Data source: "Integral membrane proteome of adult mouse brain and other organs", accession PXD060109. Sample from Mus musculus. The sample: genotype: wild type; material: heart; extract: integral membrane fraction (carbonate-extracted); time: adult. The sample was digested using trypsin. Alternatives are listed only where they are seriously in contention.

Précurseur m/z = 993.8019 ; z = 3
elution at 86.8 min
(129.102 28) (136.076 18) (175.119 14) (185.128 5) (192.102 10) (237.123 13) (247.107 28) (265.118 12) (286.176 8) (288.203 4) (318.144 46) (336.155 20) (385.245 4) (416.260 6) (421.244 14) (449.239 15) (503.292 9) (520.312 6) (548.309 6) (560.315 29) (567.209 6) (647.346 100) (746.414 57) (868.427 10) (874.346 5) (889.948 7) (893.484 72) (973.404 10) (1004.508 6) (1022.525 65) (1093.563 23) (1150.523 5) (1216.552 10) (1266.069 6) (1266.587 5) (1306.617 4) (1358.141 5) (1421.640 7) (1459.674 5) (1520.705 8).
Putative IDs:
1) YTALVDQEEKEDVKSC(triox)AEFVSGSQLR (prob. 70%)
Measured neutral mass: 2978.384 Da
Explained peaks: 136.076 immonium Y; 175.119 y1; 185.128 int. AL; 237.123 a2; 247.107 b2-H2O; 265.118 b2; 286.176 int. TAL; 288.203 y2; 318.144 b3-H2O; 336.155 b3; 385.245 int. TALV; 416.260 y3; 421.244 a4; 449.239 b4; 503.292 y4; 520.312 a5; 548.309 b5; 560.315 y5; 647.346 y6; 746.414 y7; 868.427 b15²⁺; 893.484 y8; 1004.508 y9-H2O; 1022.525 y9; 1093.563 y10; 1150.523 y20-NH3²⁺; 1216.552 y21²⁺; 1266.069 y22²⁺; 1306.617 b11; 1358.141 y24²⁺; 1421.640 b12; 1459.674 y13; 1520.705 b13